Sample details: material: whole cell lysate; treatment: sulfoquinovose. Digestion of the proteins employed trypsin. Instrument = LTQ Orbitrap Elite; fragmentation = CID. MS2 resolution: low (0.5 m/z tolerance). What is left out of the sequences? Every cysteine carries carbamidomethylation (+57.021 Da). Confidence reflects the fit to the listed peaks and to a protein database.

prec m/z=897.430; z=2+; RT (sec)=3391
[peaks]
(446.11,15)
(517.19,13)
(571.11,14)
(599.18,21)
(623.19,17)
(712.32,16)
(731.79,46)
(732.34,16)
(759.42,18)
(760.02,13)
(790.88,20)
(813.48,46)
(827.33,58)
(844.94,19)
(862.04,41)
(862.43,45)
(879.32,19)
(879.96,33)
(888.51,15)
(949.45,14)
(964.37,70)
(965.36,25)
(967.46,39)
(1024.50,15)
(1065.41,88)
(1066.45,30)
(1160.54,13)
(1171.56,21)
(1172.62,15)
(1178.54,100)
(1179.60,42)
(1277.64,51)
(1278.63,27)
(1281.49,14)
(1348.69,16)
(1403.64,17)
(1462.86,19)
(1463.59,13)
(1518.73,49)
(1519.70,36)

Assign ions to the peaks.
623.19,y5
827.33,y7
964.37,y8
1065.41,y9
1178.54,y10
1277.64,y11
1348.69,y12
1462.86,y13
731.79,y13²⁺
813.48,y14²⁺
862.04,y15²⁺
446.11,b4
517.19,b5
967.46,b9
1024.50,b10
1171.56,b11
1403.64,b13
1518.73,b14
760.02,b14²⁺
1160.54,y10-H2O
599.18,b6-NH3
712.32,b7-NH3
949.45,b9-H2O
888.51,parent-H2O²⁺
965.36,y8 iso1
1066.45,y9 iso1
1172.62,b11 iso1
1179.60,y10 iso1
1278.63,y11 iso1
1519.70,b14 iso1

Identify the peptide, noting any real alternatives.
APYNAVLTHGFTMDEK - 0.99

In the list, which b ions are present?
b4, b5, b9, b10, b11, b13 and b14.